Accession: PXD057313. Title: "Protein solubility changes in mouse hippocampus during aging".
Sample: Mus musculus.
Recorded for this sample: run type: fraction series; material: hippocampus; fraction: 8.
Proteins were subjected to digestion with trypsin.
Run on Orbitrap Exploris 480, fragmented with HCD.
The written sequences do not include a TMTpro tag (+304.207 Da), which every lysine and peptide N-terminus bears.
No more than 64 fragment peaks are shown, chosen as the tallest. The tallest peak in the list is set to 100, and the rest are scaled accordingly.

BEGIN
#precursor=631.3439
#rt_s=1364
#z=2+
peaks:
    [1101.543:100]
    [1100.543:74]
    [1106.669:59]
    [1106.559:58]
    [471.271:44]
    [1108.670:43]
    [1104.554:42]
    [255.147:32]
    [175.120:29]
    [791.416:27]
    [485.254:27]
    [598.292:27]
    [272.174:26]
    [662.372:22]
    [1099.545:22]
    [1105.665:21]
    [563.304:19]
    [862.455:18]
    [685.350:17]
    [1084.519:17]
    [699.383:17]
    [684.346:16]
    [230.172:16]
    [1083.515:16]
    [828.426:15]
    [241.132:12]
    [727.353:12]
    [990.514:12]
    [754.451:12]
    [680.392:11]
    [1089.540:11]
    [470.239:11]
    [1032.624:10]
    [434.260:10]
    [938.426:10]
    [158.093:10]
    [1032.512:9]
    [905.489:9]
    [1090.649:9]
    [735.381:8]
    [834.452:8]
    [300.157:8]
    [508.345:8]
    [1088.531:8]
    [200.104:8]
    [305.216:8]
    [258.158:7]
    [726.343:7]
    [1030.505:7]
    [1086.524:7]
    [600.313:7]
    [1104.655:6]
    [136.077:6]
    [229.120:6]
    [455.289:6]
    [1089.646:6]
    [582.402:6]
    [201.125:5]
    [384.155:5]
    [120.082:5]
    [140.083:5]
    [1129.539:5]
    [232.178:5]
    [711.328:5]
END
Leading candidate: EEVEAQPR
Certainty: firm
PTMs: only the fixed ones
Molecular formula: C47[13C]7H89N13[15N]2O19
Theoretical neutral mass: 1260.6635 Da
Precursor error: +7.7 ppm
Intensity explained: 27%
Backbone bonds with an ion: 7 of 7
Organism: Mus musculus
Order taken from the database: none
Matched peaks:
y1-NH3 158.093
y1 175.120
y2-NH3 255.147
y2 272.174
internal VEA 300.157
intact tag 305.216
b1 434.260
y4 471.271
b2 563.304
y5 600.313
b3 662.372
y6 699.383
b4 791.416
y7 828.426
b5 862.455
b6 990.514